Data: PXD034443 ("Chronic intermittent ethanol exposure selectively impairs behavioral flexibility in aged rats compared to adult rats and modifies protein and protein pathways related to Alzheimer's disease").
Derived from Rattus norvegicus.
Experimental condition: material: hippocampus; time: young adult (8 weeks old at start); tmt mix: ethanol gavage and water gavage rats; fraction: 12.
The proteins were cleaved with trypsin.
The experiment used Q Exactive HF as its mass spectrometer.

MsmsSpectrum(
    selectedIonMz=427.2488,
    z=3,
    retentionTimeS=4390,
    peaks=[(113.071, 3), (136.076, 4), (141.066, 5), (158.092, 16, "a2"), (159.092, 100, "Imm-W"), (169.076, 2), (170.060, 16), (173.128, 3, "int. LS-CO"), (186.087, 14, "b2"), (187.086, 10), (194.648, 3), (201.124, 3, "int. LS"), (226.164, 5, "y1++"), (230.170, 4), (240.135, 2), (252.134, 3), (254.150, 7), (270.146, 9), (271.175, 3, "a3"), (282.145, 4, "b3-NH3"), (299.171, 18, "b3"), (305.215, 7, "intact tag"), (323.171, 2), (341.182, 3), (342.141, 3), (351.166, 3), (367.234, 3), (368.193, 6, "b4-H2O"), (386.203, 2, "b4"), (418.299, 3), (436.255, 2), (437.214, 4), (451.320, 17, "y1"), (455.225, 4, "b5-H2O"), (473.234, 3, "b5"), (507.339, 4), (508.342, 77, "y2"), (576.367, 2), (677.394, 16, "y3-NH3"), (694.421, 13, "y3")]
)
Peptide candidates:
  NALSSLWGK[TMTpro] | 99%
Modifications: a TMTpro tag on K9 | Chemical formula: C52[13C]7H95N13[15N]2O16 | Calculated mass: 1278.7257 Da | Precursor mass error: -0.9 ppm | Matched intensity: 76% | Backbone bonds with an ion: 7 of 8 | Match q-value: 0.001 | Observed mass: 1278.725 Da | Residues the ladder does not order: N1-A2